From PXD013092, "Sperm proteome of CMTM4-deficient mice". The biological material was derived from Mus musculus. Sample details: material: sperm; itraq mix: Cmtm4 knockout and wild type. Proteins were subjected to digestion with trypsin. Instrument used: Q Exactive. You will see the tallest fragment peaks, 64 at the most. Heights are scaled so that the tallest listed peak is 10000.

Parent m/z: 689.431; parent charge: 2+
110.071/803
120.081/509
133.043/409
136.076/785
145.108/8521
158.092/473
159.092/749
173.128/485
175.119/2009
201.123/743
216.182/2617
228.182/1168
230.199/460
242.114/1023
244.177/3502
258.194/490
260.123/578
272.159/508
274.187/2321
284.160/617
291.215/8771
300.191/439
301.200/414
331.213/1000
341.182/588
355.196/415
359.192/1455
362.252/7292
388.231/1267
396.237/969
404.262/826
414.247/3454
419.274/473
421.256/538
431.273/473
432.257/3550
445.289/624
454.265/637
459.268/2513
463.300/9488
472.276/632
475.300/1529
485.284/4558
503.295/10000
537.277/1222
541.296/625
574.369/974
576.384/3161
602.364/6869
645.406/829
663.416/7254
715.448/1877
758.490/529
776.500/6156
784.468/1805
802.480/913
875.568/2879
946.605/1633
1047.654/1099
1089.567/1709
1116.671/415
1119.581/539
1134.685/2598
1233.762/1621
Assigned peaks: 291.215 -> y1, 362.252 -> y2, 463.300 -> y3, 576.384 -> y4, 663.416 -> y5, 776.500 -> y6, 875.568 -> y7, 946.605 -> y8, 1047.654 -> y9, 1134.685 -> y10, 244.177 -> b1, 331.213 -> b2, 432.257 -> b3, 503.295 -> b4, 602.364 -> b5, 715.448 -> b6, 802.480 -> b7, 274.187 -> y1-NH3, 445.289 -> y3-H2O, 645.406 -> y5-H2O, 758.490 -> y6-H2O, 1116.671 -> y10-H2O, 414.247 -> b3-H2O, 485.284 -> b4-H2O, 784.468 -> b7-H2O, 216.182 -> a1, 404.262 -> a3, 475.300 -> a4, 574.369 -> a5, 173.128 -> int LS-CO, 201.123 -> int LS, 242.114 -> int STA-H2O, 260.123 -> int STA, 272.159 -> int TAV, 300.191 -> int VLS, 359.192 -> int STAV, 145.108 -> whole tag
Proposed sequence: [iTRAQ4plex]-VSTAVLSITAK[iTRAQ4plex] 99%
PTMs: an iTRAQ 4-plex tag on the N-terminus and an iTRAQ 4-plex tag on K11 | Intensity explained: 83% | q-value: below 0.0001 | Protein match: 26S proteasome non-ATPase regulatory subunit 1 (Psmd1, Q3TXS7) | Residues: 828-838 | Observed mass: 1376.847 Da